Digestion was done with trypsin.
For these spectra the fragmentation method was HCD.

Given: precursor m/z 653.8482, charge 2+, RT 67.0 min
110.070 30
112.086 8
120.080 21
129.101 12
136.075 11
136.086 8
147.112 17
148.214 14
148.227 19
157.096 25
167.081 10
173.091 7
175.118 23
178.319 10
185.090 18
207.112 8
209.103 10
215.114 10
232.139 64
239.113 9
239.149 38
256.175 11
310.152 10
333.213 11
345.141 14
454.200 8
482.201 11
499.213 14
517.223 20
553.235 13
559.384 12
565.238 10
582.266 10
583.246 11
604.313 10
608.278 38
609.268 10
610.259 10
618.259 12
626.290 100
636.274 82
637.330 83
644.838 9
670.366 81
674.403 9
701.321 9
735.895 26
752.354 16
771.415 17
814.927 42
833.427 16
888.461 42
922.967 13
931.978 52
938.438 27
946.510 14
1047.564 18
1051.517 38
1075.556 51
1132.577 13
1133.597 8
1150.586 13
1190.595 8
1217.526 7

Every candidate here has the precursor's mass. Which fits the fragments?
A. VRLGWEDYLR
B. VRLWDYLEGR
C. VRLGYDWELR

B = VRLWDYLEGR. A count of matched b and y ions gives 6 for A, 13 for B and 6 for C.

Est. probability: 99%
Assignments:
- 112.086: imm. R-NH3
- 136.075: imm. Y
- 175.118: y1
- 215.114: y2-NH3
- 232.139: y2
- 239.149: b2-NH3
- 256.175: b2
- 604.313: y9++
- 637.330: y5
- 644.838: prec-H2O++
- 670.366: b5
- 752.354: y6
- 833.427: b6
- 938.438: y7
- 946.510: b7
- 1047.564: a8
- 1051.517: y8
- 1075.556: b8
- 1132.577: b9
- 1190.595: y9-NH3